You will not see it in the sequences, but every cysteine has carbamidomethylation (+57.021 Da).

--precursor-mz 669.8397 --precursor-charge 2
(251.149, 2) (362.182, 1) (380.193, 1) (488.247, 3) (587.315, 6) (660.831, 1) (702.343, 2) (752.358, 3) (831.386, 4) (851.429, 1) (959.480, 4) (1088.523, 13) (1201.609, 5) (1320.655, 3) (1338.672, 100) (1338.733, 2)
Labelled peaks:
851.429	y7
488.247	b5
702.343	b7
831.386	b8
660.831	parent-H2O 2+
1338.672	parent
Assignment: YLPGGDVEYIGR (85%); else YLPGGVDEYIGR (5%)
Mods: none; Chemical formula: C61H91N15O19; Share of listed intensity explained: 74%; Cleavages seen: 3 of 11; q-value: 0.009; Source protein: Amino acid adenylation domain-containing protein (D1632_11530, A0A3M7L8C8); Location: 7815-7826; Residues whose order the peaks leave open: Y1-G5, D6-V7, Y9-R12

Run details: Source organism: Chryseobacterium nematophagum. Conditions of this sample: material: culture supernatant (secreted proteins); time: overnight culture; extract: TCA precipitation. Protease: trypsin. The mass spectrometer was timsTOF HT.